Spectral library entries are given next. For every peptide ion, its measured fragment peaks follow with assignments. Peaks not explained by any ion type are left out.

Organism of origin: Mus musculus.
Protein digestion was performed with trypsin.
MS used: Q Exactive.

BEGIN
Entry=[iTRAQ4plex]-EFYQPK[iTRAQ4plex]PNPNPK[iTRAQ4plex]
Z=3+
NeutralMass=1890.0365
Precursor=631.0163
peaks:
• (101.071) 3 = Imm-Q
• (120.081) 3 = Imm-F
• (136.076) 9 = Imm-Y
• (145.108) 24 = whole tag
• (184.108) 3 = internal PN-28
• (212.103) 16 = internal PN
• (246.156) 15 = a1
• (274.152) 25 = b1
• (291.215) 22 = y1
• (292.129) 4 = internal YQ
• (370.257) 10 = y2-18
• (388.267) 100 = y2
• (393.225) 4 = a2
• (421.220) 20 = b2
• (423.199) 3 = internal PNPN
• (484.301) 3 = y3-18
• (485.284) 4 = y3-17
• (498.316) 4 = internal QPK[iTRAQ4plex]
• (502.311) 7 = y3
• (541.300) 19 = b6^2
• (556.289) 13 = a3
• (581.353) 15 = y4-18
• (584.284) 19 = b3
• (590.358) 9 = y8^2
• (599.364) 33 = y4
• (645.878) 3 = y9-17^2
• (646.847) 6 = b8^2
• (661.379) 3 = internal YQPK[iTRAQ4plex]
• (684.348) 6 = a4
• (712.343) 24 = b4
• (713.408) 4 = y5
• (792.447) 6 = internal PK[iTRAQ4plex]PNPN
• (793.437) 5 = y6-17
• (810.459) 23 = y6
• (1179.711) 3 = y8
END
Reliability: very high, 99%

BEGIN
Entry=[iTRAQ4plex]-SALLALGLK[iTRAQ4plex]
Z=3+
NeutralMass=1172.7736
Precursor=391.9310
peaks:
• (145.109) 22 = whole tag
• (157.133) 4 = internal AL-28
• (185.129) 2 = internal AL
• (204.146) 2 = a1
• (232.141) 11 = b1
• (274.187) 3 = y1-17
• (275.184) 5 = a2
• (291.215) 99 = y1
• (303.178) 42 = b2
• (388.267) 36 = a3
• (404.298) 26 = y2
• (416.262) 100 = b3
• (461.320) 58 = y3
• (501.352) 13 = a4
• (529.347) 44 = b4
• (572.391) 2 = a5
• (574.404) 6 = y4
• (600.384) 15 = b5
• (645.442) 2 = y5
END
Reliability: very high, 99%